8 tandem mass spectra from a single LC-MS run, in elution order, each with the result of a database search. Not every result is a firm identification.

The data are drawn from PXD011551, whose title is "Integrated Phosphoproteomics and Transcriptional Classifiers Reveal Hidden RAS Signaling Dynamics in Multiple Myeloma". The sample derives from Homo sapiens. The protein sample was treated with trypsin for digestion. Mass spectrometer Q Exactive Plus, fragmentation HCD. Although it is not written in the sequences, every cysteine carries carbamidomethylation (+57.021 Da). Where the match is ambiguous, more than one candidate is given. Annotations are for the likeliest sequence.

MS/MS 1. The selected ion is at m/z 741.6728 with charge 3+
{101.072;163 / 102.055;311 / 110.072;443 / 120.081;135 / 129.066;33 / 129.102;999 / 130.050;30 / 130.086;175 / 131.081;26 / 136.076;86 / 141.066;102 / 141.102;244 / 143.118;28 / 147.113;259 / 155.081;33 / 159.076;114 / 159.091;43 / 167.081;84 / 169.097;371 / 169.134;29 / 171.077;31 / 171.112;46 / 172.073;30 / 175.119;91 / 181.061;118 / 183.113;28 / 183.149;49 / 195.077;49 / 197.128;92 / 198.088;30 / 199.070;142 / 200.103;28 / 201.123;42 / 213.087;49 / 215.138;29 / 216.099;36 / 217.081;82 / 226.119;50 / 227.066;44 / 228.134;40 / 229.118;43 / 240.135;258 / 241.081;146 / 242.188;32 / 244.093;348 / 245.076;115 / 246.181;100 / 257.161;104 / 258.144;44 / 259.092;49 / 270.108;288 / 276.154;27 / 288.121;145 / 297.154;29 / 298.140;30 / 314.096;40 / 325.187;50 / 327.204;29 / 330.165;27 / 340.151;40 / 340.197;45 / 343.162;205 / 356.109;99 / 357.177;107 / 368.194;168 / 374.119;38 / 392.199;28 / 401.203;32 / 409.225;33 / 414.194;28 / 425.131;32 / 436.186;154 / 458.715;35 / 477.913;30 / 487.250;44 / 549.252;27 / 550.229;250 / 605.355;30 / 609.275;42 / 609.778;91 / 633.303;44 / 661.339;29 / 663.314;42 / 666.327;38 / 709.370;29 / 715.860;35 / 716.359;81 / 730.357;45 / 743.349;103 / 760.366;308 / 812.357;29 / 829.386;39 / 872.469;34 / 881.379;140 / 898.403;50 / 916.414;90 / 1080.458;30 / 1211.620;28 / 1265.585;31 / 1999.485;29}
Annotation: 147.113 is y1 | 276.154 is y2 | 436.186 is y3 | 550.229 is y4 | 663.314 is y5 | 760.366 is y6 | 159.076 is b2 | 288.121 is b3 | 401.203 is b4 | 129.102 is y1-H2O | 130.086 is y1-NH3 | 258.144 is y2-H2O | 829.386 is y7-H3PO4 | 916.414 is y8-H3PO4 | 458.715 is y8-H3PO4^2 | 141.066 is b2-H2O | 270.108 is b3-H2O | 131.081 is a2 | 240.135 is int. PAA | 325.187 is int. PIN | 327.204 is int. QVV | 330.165 is int. SEI | 343.162 is int. DQV | 357.177 is int. IDQ | 368.194 is int. PAAQ | 101.072 is Q immonium | 102.055 is E immonium
Rank 1: ASEIDQVVPAAQSS(ph)PINCEK (prob. 80%) or ASEIDQVVPAAQS(ph)SPINCEK (prob. 20%)
Too few site-determining ions to place the modification firmly.

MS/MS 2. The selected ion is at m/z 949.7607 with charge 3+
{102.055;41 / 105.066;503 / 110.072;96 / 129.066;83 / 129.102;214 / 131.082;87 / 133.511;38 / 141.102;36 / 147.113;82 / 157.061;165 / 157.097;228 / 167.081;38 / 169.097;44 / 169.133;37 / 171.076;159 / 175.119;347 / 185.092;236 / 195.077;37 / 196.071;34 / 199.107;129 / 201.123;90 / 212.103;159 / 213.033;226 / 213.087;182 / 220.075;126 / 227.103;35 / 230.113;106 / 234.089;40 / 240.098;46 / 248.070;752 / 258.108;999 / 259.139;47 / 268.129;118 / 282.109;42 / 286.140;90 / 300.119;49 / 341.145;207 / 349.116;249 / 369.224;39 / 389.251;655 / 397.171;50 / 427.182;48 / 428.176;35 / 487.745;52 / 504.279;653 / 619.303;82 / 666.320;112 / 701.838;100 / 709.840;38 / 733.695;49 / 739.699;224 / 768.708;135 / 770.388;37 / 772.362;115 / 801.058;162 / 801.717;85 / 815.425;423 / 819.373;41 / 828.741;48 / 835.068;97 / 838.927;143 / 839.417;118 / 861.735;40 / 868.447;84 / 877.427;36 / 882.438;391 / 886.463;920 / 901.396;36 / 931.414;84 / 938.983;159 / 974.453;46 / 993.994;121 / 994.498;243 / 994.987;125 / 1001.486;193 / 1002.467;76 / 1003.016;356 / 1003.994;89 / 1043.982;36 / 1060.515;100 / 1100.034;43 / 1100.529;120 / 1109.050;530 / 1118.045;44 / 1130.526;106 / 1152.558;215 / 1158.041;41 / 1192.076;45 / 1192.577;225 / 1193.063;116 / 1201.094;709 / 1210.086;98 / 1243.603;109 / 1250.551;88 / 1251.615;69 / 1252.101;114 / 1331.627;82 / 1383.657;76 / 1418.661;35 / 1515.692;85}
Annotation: 175.119 is y1 | 389.251 is y3 | 504.279 is y4 | 619.303 is y5 | 815.425 is y7 | 886.463 is y8 | 1001.486 is y9 | 1130.526 is y10 | 1243.603 is y11 | 819.373 is y14^2 | 931.414 is y16^2 | 1158.041 is y20^2 | 248.070 is b2 | 349.116 is b3 | 259.139 is y2-NH3 | 868.447 is y8-H2O | 1383.657 is y13-H3PO4 | 770.388 is y14-H3PO4^2 | 838.927 is y15-H3PO4^2 | 882.438 is y16-H3PO4^2 | 938.983 is y17-H3PO4^2 | 1003.016 is y18-H3PO4^2 | 1060.515 is y19-H3PO4^2 | 1109.050 is y20-H3PO4^2 | 1152.558 is y21-H3PO4^2 | 1201.094 is y22-H3PO4^2 | 1251.615 is y23-H3PO4^2 | 1331.627 is y24-H3PO4^2 | 220.075 is a2 | 141.102 is int. AP-CO | 157.097 is int. PS-CO | 167.081 is int. PS-H2O | 169.097 is int. AP | 185.092 is int. PS | 199.107 is int. TP | 201.123 is int. IS | 213.087 is int. PD | 268.129 is int. TPS-H2O | 282.109 is int. SPD-H2O | 286.140 is int. TPS | 300.119 is int. SPD | 341.145 is int. PDQ | 397.171 is int. PSPD | 427.182 is int. PVDD | 428.176 is int. SPDQ | 102.055 is E immonium | 110.072 is H immonium
Rank 1: SCTPSPDQISHRAS(ph)LEDAPVDDLTR (prob. 99%)

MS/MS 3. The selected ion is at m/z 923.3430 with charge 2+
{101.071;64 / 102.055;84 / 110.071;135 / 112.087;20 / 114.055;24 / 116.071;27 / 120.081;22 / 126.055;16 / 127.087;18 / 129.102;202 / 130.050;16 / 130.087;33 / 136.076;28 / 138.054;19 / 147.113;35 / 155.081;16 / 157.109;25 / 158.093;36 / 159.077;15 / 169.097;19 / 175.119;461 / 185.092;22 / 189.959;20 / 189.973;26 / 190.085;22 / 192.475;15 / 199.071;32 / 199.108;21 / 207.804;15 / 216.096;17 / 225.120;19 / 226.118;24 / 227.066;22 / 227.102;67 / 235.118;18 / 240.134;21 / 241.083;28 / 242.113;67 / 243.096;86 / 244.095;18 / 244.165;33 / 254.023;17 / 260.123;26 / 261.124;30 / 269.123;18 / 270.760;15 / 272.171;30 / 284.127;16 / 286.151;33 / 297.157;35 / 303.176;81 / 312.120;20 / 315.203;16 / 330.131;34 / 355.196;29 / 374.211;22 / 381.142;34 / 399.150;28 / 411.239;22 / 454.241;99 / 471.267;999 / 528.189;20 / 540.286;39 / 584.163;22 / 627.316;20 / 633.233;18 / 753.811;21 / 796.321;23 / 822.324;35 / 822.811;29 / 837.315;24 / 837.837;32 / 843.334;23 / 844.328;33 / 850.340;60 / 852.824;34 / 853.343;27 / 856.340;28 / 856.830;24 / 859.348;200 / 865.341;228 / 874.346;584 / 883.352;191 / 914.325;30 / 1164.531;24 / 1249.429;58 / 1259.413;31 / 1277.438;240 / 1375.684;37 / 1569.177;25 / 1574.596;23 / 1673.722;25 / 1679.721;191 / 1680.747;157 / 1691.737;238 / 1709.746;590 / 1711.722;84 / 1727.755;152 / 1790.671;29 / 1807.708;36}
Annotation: 175.119 is y1 | 303.176 is y2 | 374.211 is y3 | 471.267 is y4 | 796.321 is y7 | 584.163 is b5 | 157.109 is y1-H2O | 158.093 is y1-NH3 | 286.151 is y2-NH3 | 454.241 is y4-NH3 | 540.286 is y5-H3PO4 | 627.316 is y6-H3PO4 | 1164.531 is y11-H3PO4 | 1277.438 is b12-H3PO4 | 260.123 is a3 | 874.346 is p-H3PO4^2 | 914.325 is p-H2O^2 | 297.157 is int. PAQ | 101.071 is Q immonium | 102.055 is E immonium | 112.087 is R-NH3 immonium | 120.081 is F immonium
Rank 1: AESS(ph)ESFTMASS(ph)PAQR (prob. 50%) or AES(ph)SESFTMASS(ph)PAQR (prob. 35%)
Too few site-determining ions to place the modification firmly.

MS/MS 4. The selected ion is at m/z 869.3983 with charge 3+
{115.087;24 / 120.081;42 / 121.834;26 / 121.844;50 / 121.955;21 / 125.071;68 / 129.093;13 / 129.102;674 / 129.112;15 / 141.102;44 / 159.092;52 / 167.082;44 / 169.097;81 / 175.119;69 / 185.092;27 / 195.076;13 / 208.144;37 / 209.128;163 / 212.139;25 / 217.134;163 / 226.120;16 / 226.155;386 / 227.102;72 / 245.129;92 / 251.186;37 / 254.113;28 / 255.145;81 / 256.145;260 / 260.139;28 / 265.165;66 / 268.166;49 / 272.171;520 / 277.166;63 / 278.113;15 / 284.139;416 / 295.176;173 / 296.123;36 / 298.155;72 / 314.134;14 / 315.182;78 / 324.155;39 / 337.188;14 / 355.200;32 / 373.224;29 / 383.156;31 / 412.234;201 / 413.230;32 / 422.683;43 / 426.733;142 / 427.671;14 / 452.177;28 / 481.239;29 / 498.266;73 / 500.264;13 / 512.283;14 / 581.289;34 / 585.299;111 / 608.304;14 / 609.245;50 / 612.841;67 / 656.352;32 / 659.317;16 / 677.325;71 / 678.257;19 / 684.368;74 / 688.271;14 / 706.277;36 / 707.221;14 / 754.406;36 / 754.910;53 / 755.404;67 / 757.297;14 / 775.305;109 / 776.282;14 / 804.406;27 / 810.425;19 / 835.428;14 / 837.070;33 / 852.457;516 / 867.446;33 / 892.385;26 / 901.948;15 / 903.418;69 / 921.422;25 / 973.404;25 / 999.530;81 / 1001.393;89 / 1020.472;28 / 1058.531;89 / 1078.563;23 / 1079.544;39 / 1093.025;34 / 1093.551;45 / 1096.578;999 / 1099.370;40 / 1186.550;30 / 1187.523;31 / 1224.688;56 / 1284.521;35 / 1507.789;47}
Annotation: 175.119 is y1 | 272.171 is y2 | 498.266 is y4 | 585.299 is y5 | 684.368 is y6 | 755.404 is y7 | 852.457 is y8 | 426.733 is y8^2 | 999.530 is y9 | 500.264 is y9^2 | 1096.578 is y10 | 612.841 is y11^2 | 754.406 is y13^2 | 867.446 is y15^2 | 226.155 is b2 | 706.277 is b6 | 1099.370 is b9 | 255.145 is y2-NH3 | 481.239 is y4-NH3 | 835.428 is y8-NH3 | 1078.563 is y10-H2O | 1079.544 is y10-NH3 | 1058.531 is y19-H3PO4^2 | 208.144 is b2-H2O | 209.128 is b2-NH3 | 295.176 is b3-H3PO4 | 608.304 is b6-H3PO4 | 688.271 is b6-H2O | 775.305 is b7-H3PO4 | 1001.393 is b9-H3PO4 | 1284.521 is b11-H3PO4 | 141.102 is int. PA-CO | 167.082 is int. PS-H2O | 169.097 is int. PA | 185.092 is int. PS | 217.134 is int. PF-CO | 227.102 is int. PE | 245.129 is int. PF | 256.145 is int. PW-CO | 268.166 is int. PAV | 284.139 is int. PW | 296.123 is int. PSE-H2O | 314.134 is int. PSE | 315.182 is int. WK | 324.155 is int. PEP | 355.200 is int. PAVS | 373.224 is int. KPF | 412.234 is int. PWK | 512.283 is int. PFPAV | 581.289 is int. PAVSPE | 656.352 is int. PWKPF | 120.081 is F immonium | 129.112 is R immonium | 159.092 is W immonium | 754.910 is y13^2 M+1
Rank 1: KPS(ph)PSES(ph)PEPWKPFPAVSPEPR (prob. 99%)

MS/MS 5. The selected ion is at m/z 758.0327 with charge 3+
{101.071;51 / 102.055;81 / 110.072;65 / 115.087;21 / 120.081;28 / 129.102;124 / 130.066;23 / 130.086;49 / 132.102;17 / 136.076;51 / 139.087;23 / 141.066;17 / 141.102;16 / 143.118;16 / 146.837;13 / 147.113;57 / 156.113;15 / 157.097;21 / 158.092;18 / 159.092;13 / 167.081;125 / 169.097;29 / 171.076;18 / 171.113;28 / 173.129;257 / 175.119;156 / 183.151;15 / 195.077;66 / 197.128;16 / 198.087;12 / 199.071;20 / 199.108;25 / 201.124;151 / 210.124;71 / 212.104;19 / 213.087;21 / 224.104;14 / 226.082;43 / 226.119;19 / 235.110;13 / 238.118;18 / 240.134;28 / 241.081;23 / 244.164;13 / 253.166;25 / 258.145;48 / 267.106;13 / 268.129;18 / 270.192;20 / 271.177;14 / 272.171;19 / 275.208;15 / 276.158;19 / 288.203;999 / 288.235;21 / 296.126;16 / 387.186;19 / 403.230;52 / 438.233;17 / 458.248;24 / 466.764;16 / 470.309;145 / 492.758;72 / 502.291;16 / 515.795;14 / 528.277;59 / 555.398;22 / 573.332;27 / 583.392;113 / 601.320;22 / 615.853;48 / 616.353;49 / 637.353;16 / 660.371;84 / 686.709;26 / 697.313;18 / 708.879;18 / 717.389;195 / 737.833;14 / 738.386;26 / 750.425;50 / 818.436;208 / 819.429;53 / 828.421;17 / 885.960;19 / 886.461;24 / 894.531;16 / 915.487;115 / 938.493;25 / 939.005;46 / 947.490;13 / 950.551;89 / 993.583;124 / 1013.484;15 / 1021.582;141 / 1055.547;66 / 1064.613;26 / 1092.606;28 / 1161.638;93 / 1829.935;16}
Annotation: 175.119 is y1 | 288.203 is y2 | 403.230 is y3 | 573.332 is y5 | 660.371 is y6 | 717.389 is y7 | 818.436 is y8 | 915.487 is y9 | 458.248 is y9^2 | 201.124 is b2 | 470.309 is b4 | 583.392 is b5 | 158.092 is y1-NH3 | 270.192 is y2-H2O | 271.177 is y2-NH3 | 492.758 is y10-H3PO4^2 | 1055.547 is y11-H3PO4 | 528.277 is y11-H3PO4^2 | 886.461 is b8-H2O | 950.551 is b10-H3PO4 | 1021.582 is b11-H3PO4 | 1092.606 is b12-H3PO4 | 173.129 is a2 | 555.398 is a5 | 143.118 is int. AV-CO | 171.113 is int. AV | 199.108 is int. PT | 240.134 is int. SAV-H2O | 258.145 is int. SAV
Rank 1: TVIRLPS(ph)GSGAAS(ph)PTGSAVDIR (prob. 60%) or TVIRLPSGS(ph)GAAS(ph)PTGSAVDIR (prob. 40%)
Too few site-determining ions to place the modification firmly.

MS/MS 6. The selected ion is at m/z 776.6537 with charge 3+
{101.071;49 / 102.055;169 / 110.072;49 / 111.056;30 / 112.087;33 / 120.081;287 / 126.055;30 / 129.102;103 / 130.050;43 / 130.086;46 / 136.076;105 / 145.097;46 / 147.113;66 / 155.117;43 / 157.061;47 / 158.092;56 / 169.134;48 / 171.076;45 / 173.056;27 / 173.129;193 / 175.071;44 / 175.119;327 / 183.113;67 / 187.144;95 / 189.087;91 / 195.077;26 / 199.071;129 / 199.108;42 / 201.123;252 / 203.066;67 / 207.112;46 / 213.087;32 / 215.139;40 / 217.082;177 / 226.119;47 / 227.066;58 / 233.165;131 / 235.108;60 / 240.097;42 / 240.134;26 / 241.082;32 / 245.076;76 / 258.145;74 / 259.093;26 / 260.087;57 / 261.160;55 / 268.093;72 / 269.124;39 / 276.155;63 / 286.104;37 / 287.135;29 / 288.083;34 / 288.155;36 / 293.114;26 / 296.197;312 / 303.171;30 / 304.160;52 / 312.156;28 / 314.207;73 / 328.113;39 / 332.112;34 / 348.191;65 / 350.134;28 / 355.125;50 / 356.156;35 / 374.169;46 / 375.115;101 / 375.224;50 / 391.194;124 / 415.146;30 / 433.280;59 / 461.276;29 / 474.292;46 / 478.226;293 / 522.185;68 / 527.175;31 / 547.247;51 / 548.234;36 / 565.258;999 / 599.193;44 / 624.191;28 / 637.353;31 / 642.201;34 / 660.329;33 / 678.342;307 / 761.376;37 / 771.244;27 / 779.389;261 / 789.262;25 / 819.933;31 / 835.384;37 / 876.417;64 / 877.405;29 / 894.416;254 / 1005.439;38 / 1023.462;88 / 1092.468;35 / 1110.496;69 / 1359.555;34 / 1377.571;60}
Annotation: 175.119 is y1 | 304.160 is y2 | 391.194 is y3 | 478.226 is y4 | 565.258 is y5 | 678.342 is y6 | 779.389 is y7 | 894.416 is y8 | 1023.462 is y9 | 1110.496 is y10 | 201.123 is b2 | 314.207 is b3 | 461.276 is b4 | 835.384 is b8 | 158.092 is y1-NH3 | 287.135 is y2-NH3 | 374.169 is y3-NH3 | 547.247 is y5-H2O | 548.234 is y5-NH3 | 660.329 is y6-H2O | 761.376 is y7-H2O | 183.113 is b2-H2O | 296.197 is b3-H2O | 173.129 is a2 | 433.280 is a4 | 157.061 is int. SS-H2O | 173.056 is int. DG | 175.071 is int. SS | 187.144 is int. TL-CO | 189.087 is int. SE-CO | 199.071 is int. SE-H2O | 203.066 is int. SD | 207.112 is int. FS-CO | 215.139 is int. TL | 217.082 is int. SE | 227.066 is int. ED-H2O | 233.165 is int. LF-CO | 235.108 is int. FS | 245.076 is int. ED | 260.087 is int. SDG | 261.160 is int. LF | 288.083 is int. DGD | 288.155 is int. LSS | 348.191 is int. SLF | 350.134 is int. FSD | 375.115 is int. SDGD | 102.055 is E immonium | 112.087 is R-NH3 immonium | 120.081 is F immonium
Rank 1: LSLFSDGDS(ph)SESEDTLSSSER (prob. 45%) or LSLFSDGDSS(ph)ESEDTLSSSER (prob. 45%)
Too few site-determining ions to place the modification firmly.

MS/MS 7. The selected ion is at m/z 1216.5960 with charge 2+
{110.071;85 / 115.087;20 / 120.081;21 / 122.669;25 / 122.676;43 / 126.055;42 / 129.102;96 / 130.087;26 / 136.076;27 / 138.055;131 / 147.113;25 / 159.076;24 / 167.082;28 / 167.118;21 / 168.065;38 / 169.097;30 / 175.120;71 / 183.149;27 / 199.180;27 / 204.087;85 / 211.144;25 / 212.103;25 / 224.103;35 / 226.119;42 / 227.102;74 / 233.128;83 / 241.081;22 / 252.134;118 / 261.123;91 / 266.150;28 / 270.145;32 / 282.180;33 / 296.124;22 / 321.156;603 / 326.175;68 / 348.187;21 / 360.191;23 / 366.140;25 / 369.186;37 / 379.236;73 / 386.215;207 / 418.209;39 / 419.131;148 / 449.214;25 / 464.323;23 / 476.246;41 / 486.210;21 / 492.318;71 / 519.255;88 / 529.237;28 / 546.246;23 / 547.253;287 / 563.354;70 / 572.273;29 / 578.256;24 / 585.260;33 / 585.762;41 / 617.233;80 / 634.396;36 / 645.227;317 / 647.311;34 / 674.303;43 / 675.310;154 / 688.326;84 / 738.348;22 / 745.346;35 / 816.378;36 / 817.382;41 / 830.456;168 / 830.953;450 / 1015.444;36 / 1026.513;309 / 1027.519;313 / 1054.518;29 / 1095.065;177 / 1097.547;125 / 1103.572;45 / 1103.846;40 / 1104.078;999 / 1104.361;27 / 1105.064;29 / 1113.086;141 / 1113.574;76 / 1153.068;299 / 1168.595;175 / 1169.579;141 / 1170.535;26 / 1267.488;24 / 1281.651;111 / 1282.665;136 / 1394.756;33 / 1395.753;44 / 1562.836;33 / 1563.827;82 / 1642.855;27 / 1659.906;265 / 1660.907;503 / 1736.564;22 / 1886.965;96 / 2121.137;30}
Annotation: 175.120 is y1 | 386.215 is y4 | 546.246 is y5 | 674.303 is y7 | 745.346 is y8 | 816.378 is y9 | 1026.513 is y11 | 1097.547 is y12 | 1168.595 is y13 | 1281.651 is y14 | 1394.756 is y15 | 1562.836 is y17 | 1659.906 is y18 | 830.456 is y18^2 | 226.119 is b3 | 1886.965 is b21 | 369.186 is y4-NH3 | 1642.855 is y18-NH3 | 1103.572 is y24-H3PO4^2 | 449.214 is b6-H3PO4 | 675.310 is b8-H3PO4 | 1660.907 is b19-H3PO4 | 212.103 is int. PGG | 252.134 is int. PPG | 266.150 is int. APP | 282.180 is int. PAL | 379.236 is int. PPAL | 419.131 is int. PPGS(ph) | 492.318 is int. PPALL | 563.354 is int. PPALLA | 645.227 is int. PPGS(ph)PE | 1027.519 is y11 M+1 | 1282.665 is y14 M+1 | 1395.753 is y15 M+1
Rank 1: GAPPGS(ph)PEPPALLAAPLAAGACPGGR (prob. 99%)

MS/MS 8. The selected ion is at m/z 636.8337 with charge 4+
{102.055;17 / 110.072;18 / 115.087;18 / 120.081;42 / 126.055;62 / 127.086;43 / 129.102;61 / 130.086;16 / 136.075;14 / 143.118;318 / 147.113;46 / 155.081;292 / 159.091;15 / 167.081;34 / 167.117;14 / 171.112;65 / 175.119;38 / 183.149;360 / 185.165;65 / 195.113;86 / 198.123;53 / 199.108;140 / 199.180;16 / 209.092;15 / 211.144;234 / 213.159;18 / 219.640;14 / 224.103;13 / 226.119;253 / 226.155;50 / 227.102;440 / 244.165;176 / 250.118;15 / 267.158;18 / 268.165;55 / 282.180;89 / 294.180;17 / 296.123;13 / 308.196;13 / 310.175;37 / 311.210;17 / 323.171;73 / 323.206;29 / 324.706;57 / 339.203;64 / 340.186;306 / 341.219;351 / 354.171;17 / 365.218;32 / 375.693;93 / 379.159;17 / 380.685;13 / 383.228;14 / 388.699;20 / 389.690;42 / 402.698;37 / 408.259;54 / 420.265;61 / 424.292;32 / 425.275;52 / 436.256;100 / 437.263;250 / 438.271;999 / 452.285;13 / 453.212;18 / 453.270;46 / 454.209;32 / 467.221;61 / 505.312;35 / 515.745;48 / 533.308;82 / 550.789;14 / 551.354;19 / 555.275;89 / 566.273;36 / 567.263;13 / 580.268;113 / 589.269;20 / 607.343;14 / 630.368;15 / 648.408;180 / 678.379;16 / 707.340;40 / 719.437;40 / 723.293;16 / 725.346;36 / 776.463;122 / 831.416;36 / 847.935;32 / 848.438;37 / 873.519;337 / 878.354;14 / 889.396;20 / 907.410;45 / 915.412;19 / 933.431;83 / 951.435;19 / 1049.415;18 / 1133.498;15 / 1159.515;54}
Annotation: 147.113 is y1 | 244.165 is y2 | 341.219 is y3 | 438.271 is y4 | 219.640 is y4^2 | 551.354 is y5 | 648.408 is y6 | 324.706 is y6^2 | 719.437 is y7 | 776.463 is y8 | 873.519 is y9 | 437.263 is y9^2 | 171.112 is b2 | 268.165 is b3 | 452.285 is b5 | 129.102 is y1-H2O | 130.086 is y1-NH3 | 226.155 is y2-H2O | 323.206 is y3-H2O | 143.118 is a2 | 424.292 is a5 | 226.119 is int. PGA | 282.180 is int. PLA | 308.196 is int. PLP | 323.171 is int. PGAP | 339.203 is int. LPGA | 340.186 is int. PEL | 383.228 is int. PLAT | 436.256 is int. PGAPL | 453.270 is int. PELL | 533.308 is int. PGAPLP | 555.275 is int. PLATGD | 607.343 is int. PELLPG | 102.055 is E immonium
Rank 1: GIPLATGDTS(ph)PEPELLPGAPLPPPK (prob. 80%) or GIPLATGDT(ph)SPEPELLPGAPLPPPK (prob. 10%) or GIPLAT(ph)GDTSPEPELLPGAPLPPPK (prob. 5%)
Too few site-determining ions to place the modification firmly.